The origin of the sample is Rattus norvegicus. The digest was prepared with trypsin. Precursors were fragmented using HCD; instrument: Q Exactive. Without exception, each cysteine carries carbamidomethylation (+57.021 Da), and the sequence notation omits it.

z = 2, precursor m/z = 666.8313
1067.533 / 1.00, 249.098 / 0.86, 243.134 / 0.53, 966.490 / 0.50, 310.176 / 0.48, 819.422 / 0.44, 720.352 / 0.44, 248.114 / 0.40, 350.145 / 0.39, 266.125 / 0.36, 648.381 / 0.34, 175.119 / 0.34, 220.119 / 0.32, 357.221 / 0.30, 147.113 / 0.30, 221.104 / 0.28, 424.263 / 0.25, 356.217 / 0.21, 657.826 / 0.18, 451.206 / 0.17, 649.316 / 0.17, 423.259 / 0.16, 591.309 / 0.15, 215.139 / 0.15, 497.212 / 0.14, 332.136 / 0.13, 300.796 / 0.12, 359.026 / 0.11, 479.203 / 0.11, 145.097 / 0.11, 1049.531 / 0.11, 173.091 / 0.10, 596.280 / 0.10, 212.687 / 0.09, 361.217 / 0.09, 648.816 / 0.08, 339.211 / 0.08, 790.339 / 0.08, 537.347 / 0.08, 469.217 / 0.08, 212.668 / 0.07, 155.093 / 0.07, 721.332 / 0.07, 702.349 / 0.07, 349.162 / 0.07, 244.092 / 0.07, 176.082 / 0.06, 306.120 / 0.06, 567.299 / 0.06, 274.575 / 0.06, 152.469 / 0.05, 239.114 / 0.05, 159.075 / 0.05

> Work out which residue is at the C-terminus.
R, that is, arginine.

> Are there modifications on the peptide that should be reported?
The answer is no.

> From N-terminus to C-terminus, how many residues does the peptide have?
Length: 11 residues.

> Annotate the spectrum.
  1067.533 y9
  249.098 b2-NH3
  966.490 y8
  819.422 y7
  720.352 y6
  248.114 b2-H2O
  350.145 b3-NH3
  266.125 b2
  175.119 y1
  221.104 int HT-H2O
  657.826 precursor-H2O(2+)
  591.309 y5
  497.212 b4-NH3
  1049.531 y9-H2O
  596.280 b5-NH3
  361.217 y3
  702.349 y6-H2O
  349.162 b3-H2O
  239.114 int HT

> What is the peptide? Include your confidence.
QHTFVETESVR, 0.99

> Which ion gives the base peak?
What appears at m/z 1067.533 is y9, namely the last 9 residues (TFVETESVR), charge 1+.

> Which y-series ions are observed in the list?
y1, y3, y5, y6, y7, y8 and y9.

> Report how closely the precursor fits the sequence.
The computed m/z is 666.8308; the error is therefore +0.8 ppm.